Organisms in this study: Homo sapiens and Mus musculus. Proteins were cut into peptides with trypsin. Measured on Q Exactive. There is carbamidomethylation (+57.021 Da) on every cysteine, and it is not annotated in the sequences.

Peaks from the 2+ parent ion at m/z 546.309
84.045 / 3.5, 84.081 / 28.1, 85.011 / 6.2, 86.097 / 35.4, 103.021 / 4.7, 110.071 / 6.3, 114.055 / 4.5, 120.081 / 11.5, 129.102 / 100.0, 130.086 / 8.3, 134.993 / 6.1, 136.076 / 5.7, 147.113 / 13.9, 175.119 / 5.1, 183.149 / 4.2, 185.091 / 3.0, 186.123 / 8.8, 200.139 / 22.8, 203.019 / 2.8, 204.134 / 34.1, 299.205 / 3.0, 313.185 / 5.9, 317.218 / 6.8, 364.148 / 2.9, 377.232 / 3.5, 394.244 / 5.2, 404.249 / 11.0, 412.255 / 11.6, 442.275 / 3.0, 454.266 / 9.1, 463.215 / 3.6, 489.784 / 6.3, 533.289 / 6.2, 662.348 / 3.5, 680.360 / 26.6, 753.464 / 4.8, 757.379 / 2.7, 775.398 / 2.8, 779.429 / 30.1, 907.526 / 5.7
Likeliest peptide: (ac)-AAKVFESIGK (99%)
PTMs: acetylation on the N-terminus
Formula: C50H82N12O15
Share of listed intensity explained: 88%
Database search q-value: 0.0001
Observed mass: 1090.603 Da
Ion assignments: imm. E-H2O (84.045) | imm. K-NH3 (84.081) | imm. L/I (86.097) | b1 (114.055) | imm. F (120.081) | y1-H2O (129.102) | y1-NH3 (130.086) | y1 (147.113) | b2 (185.091) | y2-H2O (186.123) | int(AK) (200.139) | y2 (204.134) | y3-H2O (299.205) | b3 (313.185) | y3 (317.218) | int(FES) (364.148) | b4-H2O (394.244) | y4 (404.249) | b4 (412.255) | y8 2+ (454.266) | int(VFES) (463.215) | y9 2+ (489.784) | y5 (533.289) | y6-H2O (662.348) | y6 (680.360) | b7 (775.398) | y7 (779.429) | y8 (907.526)